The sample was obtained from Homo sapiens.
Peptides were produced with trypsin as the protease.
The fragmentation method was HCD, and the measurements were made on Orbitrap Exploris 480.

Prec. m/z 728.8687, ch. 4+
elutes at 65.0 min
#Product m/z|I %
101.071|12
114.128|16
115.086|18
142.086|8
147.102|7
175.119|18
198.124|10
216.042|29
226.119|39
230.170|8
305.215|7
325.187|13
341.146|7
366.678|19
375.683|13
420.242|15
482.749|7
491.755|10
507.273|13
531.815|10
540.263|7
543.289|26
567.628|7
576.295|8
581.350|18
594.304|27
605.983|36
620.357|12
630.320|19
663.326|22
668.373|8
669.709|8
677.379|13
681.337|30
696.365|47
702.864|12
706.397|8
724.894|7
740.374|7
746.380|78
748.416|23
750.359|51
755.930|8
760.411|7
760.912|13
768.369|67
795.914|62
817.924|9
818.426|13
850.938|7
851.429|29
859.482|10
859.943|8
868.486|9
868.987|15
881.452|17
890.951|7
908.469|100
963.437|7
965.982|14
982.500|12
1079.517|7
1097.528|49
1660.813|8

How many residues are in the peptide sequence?
It contains 21 residues.

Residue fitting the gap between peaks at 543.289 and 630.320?
The step is 87.031; serine (S) has residue mass 87.032 and matches it.

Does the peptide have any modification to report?
Yes. Present: a TMTpro tag on the N-terminus, phosphorylation on Y13 and a TMTpro tag on K15.

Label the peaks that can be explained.
- y1, 175.119
- y5, 543.289
- y6, 630.320
- y7++, 531.815
- y8++, 581.350
- y9++, 702.864
- y10++, 746.380
- y11++, 795.914
- y12++, 859.943
- y13++, 908.469
- y13+++, 605.983
- y14++, 965.982
- b1, 420.242
- b2, 507.273
- b3, 594.304
- b4, 681.337
- b5, 768.369
- b6, 881.452
- b7, 982.500
- b8, 1097.528
- y12-H2O++, 850.938
- y12-NH3++, 851.429
- b3-H2O, 576.295
- b4-H2O, 663.326
- b5-H2O, 750.359
- b8-H2O, 1079.517
- a5, 740.374
- internal-PQ-CO, 198.124
- internal-PQ, 226.119
- internal-PQV, 325.187
- internal-DPQ, 341.146
- immonium Q, 101.071
- immonium Y(ph), 216.042
- whole tag, 305.215

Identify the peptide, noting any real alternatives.
1. (tmtpro)-DSSSSLTDPQVSY(ph)VK(tmtpro)SPAAER (confidence 0.99)

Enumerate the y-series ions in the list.
y1, y5, y6, y7, y8, y9, y10, y11, y12, y13 and y14.